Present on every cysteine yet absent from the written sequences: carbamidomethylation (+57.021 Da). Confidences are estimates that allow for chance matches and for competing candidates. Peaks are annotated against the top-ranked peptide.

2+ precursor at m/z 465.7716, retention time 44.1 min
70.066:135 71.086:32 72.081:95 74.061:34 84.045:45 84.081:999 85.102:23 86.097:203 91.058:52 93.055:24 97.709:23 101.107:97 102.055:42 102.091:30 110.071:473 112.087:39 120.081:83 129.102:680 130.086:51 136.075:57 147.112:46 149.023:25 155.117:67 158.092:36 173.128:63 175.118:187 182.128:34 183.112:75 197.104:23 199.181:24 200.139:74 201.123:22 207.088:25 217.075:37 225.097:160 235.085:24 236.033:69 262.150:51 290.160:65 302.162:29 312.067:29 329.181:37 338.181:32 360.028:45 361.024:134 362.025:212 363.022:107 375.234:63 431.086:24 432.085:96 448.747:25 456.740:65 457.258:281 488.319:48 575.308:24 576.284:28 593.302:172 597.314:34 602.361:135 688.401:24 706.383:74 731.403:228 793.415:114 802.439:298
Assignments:
ion	m/z
y1	175.118
y3	375.234
y6	602.361
y7	731.403
y8	802.439
b2	200.139
b3	329.181
y1-NH3	158.092
b2-H2O	182.128
b2-NH3	183.112
a1	101.107
precursor-NH3++	457.258
imm. V	72.081
imm. E-H2O	84.045
imm. K-NH3	84.081
imm. L/I	86.097
imm. E	102.055
imm. R-NH3	112.087
Sequence: KAEVAGSLR [0.98]
Modified residues: none | Formula: C39H71N13O13 | Explained intensity: 44% | Backbone bonds with an ion: 5 of 8 | From protein: Tubulin tyrosine ligase-like family, member 3 (Ttll3, F8VQA1) | Organism: Mus musculus

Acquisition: Species listed for the study: Homo sapiens and Mus musculus. Proteins were proteolysed with trypsin. Acquired on Q Exactive.